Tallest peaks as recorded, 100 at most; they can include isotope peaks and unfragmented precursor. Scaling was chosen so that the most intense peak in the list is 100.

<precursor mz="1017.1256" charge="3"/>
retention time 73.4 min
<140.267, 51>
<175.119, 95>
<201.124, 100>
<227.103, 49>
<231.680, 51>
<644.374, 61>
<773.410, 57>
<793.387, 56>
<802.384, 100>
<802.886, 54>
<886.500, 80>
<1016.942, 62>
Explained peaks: y1 175.12, y5 644.37, y6 773.41, y7 886.50, y13^2 802.38, b2 201.12, y13-H2O^2 793.39, internal PE 227.10, y13^2 isotope 802.89
Putative peptide: SILC[+57.0215]GEDEIAEDNPESQEM[+15.9949]LEEQLVR
Confidence in the match: toss-up
Observed mass: 3048.355 Da

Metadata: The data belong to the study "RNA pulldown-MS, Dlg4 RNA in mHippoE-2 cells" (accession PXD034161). Biological source: Mus musculus. Experimental condition: strain: mHippoE-2; material: hippocampal cell line lysate; extract: RNA pulldown, streptavidin-agarose, biotin elution. The protease used was trypsin. Source instrument: Q Exactive HF.